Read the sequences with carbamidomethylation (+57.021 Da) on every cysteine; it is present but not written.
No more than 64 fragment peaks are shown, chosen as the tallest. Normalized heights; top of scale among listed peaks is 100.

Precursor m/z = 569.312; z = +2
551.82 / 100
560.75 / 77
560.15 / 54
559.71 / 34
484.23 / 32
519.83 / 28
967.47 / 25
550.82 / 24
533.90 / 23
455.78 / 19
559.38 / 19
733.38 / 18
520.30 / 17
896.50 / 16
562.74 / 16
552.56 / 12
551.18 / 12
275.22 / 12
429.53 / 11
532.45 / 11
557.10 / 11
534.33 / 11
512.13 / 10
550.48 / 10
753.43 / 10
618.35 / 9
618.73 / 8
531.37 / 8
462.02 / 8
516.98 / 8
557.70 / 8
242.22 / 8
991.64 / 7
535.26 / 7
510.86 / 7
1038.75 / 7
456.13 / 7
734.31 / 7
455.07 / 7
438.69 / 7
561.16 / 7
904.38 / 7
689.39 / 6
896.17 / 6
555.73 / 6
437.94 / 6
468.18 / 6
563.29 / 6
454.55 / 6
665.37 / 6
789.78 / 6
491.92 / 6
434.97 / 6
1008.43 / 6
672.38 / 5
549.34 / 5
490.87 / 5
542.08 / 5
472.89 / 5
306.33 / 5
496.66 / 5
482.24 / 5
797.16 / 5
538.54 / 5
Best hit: VAAYDTIEKK
Estimated confidence: 0.99
Calculated mass: 1136.6077 Da | Bonds covered: 7 of 9 | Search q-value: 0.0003 | Observed mass: 1136.609 Da
Marked peaks: 275.22 is y2; 618.35 is y5; 733.38 is y6; 896.50 is y7; 967.47 is y8; 484.23 is y8++; 519.83 is y9++; 242.22 is b3; 520.30 is b5; 991.64 is b9; 560.75 is precursor-H2O++

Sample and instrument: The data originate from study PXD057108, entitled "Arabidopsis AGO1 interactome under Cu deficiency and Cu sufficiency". Organism(s): Arabidopsis thaliana. Conditions of this sample: strain: Col-0; material: seedlings; time: 12 days growth; extract: Strep-Tactin affinity purification of TST-AGO1 complexes. Enzyme used for proteolysis: trypsin. Peptides were fragmented with CID and the spectra were recorded on Orbitrap Fusion. Fragments were measured at unit resolution, so match them within 0.5 m/z.